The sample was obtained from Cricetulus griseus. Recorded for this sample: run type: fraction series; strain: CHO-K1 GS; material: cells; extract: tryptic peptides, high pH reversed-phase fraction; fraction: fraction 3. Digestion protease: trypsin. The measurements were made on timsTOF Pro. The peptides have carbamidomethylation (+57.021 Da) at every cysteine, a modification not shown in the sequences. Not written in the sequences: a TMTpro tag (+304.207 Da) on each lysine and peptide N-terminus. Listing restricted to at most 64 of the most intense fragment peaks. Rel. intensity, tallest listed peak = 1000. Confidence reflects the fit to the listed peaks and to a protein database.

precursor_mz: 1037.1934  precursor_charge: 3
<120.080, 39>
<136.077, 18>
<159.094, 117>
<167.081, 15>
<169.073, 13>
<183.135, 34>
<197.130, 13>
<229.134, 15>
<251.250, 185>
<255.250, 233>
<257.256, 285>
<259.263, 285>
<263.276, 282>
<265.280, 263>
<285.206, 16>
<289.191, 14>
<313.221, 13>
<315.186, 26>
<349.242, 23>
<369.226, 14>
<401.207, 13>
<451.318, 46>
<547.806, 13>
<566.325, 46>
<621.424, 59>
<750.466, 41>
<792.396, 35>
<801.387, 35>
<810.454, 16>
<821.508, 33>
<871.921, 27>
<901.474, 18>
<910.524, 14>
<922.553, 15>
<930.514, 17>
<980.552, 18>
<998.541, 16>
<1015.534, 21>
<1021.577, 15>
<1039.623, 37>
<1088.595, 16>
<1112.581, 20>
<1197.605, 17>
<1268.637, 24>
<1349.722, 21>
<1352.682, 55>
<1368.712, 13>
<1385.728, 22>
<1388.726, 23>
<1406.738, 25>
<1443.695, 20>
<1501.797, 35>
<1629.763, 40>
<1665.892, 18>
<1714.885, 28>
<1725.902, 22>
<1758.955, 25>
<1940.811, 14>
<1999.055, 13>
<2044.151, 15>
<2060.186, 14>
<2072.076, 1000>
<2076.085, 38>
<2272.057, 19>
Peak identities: 120.080 -> imm(F); 159.094 -> imm(W); 451.318 -> y1; 566.325 -> b3; 621.424 -> y3; 750.466 -> y4; 810.454 -> b5; 821.508 -> y5; 922.553 -> y6; 998.541 -> b7; 1197.605 -> y8; 1268.637 -> y9; 1349.722 -> y10-H2O; 1443.695 -> b11; 1629.763 -> b12
Possible identities:
1. GGFPFSTLDCGWIVADCTAEGLK [0.90]
PTMs: only the fixed ones
Molecular formula: C127[13C]14H215N29[15N]4O41S2
Calculated monoisotopic mass: 3108.5546 Da
Precursor mass error: +1.2 ppm
Bond coverage: 12 of 22
From protein: Terpene cyclase/mutase family member (Lss, G3H8Y0)
Position in protein: 442-464
Precursor neutral mass: 3108.558 Da